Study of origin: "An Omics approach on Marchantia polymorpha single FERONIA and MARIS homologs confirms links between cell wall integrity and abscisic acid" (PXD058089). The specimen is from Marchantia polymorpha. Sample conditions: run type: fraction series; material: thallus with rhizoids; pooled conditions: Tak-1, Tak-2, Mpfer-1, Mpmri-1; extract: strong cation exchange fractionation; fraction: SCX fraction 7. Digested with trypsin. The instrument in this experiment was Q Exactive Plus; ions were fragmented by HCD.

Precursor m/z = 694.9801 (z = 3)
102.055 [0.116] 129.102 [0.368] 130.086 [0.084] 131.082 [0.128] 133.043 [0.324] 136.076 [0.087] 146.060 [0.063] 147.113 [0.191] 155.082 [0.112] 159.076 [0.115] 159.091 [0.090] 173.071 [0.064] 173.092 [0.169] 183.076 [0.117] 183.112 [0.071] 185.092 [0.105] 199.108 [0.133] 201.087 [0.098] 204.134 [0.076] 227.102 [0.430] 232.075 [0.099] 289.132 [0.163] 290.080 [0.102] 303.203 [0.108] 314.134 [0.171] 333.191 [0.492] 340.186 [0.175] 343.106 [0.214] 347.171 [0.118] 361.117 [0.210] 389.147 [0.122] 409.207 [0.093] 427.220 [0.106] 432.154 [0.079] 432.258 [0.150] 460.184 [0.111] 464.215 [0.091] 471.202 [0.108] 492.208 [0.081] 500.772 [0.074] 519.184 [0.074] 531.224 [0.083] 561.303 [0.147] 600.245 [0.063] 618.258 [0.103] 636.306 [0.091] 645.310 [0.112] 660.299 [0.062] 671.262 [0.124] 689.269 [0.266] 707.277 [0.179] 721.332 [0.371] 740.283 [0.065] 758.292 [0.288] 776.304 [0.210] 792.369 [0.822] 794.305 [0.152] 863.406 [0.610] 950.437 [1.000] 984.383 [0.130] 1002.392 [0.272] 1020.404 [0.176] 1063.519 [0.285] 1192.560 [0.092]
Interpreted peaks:
- a1, 102.055
- y1-H2O, 129.102
- y1-NH3, 130.086
- int. SA-CO, 131.082
- C(cam) immonium, 133.043
- y1, 147.113
- int. SA, 159.076
- W immonium, 159.091
- a2, 173.092
- b2-H2O, 183.076
- int. SP, 185.092
- int. PE-CO, 199.108
- b2, 201.087
- int. PE, 227.102
- int. AC[Carbamidomethyl], 232.075
- int. C[Carbamidomethyl]K, 289.132
- int. C[Carbamidomethyl]E, 290.080
- int. SPE, 314.134
- y2, 333.191
- int. PEL, 340.186
- b3-H2O, 343.106
- int. KW[Dioxidation], 347.171
- b3, 361.117
- b6-NH3++, 389.147
- int. SPEL, 427.220
- int. AAC[Carbamidomethyl]E, 432.154
- y3, 432.258
- int. AC[Carbamidomethyl]EV, 460.184
- b4-H2O, 471.202
- y4, 561.303
- y11-H2O++, 636.306
- y11++, 645.310
- b5-H2O, 689.269
- b5, 707.277
- y5, 721.332
- b6-H2O, 776.304
- y6, 792.369
- b6, 794.305
- y7, 863.406
- y8, 950.437
- b8-H2O, 1002.392
- b8, 1020.404
- y9, 1063.519
- y10, 1192.560
Peptide: EAC[Carbamidomethyl]KW[Dioxidation]SPELSAAC[Carbamidomethyl]EVWK
Confidence: highly likely
Close rivals: none in contention
PTMs: carbamidomethylation on C3, dioxidation on W5 and carbamidomethylation on C13
Theoretical neutral mass: 2081.9187 Da
Error: -0.1 ppm
Measured neutral mass: 2081.918 Da
Order not shown by the fragments: E1-A2, K4-W5